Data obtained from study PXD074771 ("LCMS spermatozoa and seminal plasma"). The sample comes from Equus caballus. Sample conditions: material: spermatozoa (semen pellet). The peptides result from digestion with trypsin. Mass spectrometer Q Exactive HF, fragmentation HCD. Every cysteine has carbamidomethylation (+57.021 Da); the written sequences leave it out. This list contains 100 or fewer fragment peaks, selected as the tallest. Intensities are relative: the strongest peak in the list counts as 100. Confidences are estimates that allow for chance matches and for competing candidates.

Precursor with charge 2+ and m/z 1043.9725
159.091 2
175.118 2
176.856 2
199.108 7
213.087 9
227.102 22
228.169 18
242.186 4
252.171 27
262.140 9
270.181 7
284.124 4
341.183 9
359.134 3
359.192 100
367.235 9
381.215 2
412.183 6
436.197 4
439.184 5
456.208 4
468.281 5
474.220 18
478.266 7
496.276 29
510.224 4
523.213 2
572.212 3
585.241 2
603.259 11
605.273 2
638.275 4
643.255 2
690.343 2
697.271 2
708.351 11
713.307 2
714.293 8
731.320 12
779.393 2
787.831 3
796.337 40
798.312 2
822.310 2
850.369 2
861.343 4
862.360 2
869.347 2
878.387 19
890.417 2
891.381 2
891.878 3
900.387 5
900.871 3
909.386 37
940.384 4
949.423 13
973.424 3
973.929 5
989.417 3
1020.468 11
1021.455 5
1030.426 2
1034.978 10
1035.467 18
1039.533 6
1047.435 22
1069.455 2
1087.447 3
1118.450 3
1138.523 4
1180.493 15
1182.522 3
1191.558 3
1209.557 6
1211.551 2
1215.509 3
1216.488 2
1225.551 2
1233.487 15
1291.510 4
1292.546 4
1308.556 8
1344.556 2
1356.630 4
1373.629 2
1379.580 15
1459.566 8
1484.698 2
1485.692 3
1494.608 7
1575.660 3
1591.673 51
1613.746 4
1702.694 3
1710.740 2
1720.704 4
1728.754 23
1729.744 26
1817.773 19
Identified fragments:
- 262.14: y2+
- 359.19: y3+
- 474.22: y4+
- 603.26: y5+
- 731.32: y6+
- 878.39: y7+
- 949.42: y8+
- 1020.47: y9+
- 1180.49: y10+
- 1308.56: y11+
- 1379.58: y12+
- 1494.61: y13+
- 1591.67: y14+
- 796.34: y14++
- 1720.70: y15+
- 1817.77: y16+
- 909.39: y16++
- 973.42: y17++
- 270.18: b2+
- 367.24: b3+
- 496.28: b4+
- 708.35: b6+
- 779.39: b7+
- 1138.52: b10+
- 1209.56: b11+
- 605.27: b11++
- 1356.63: b12+
- 1484.70: b13+
- 1613.75: b14+
- 1728.75: b15+
- 341.18: y3-H2O+
- 456.21: y4-H2O+
- 585.24: y5-H2O+
- 713.31: y6-H2O+
- 714.29: y6-NH3+
- 1291.51: y11-NH3+
- 787.83: y14-NH3++
- 1702.69: y15-H2O+
- 900.39: y16-H2O++
- 900.87: y16-NH3++
- 252.17: b2-H2O+
- 478.27: b4-H2O+
- 690.34: b6-H2O+
- 890.42: b8-NH3+
- 1191.56: b11-H2O+
- 1710.74: b15-H2O+
- 242.19: a2+
- 468.28: a4+
- 1034.98: precursor-H2O++
- 1035.47: precursor-NH3++
- 199.11: PE-CO internal
- 213.09: PD internal
- 227.10: PE internal
- 284.12: PDA internal
- 412.18: PDAQ internal
- 439.18: PEPD internal
- 572.21: PDAQC internal
- 638.28: PEPDAQ internal
- 643.26: PDAQCA internal
- 973.93: y17++ 13C
- 1485.69: b13+ 13C
- 1729.74: b15+ 13C
Assignment: [Formyl]-LKPEPDAQCAAFQEDPDK
Est. probability: 85%
Alternatives: nothing close
Calculated mass: 2085.9313 Da
Precursor mass error: -0.4 ppm
Explained intensity: 82%
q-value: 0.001
Observed mass: 2085.930 Da
Stretches of unproven order: D17-K18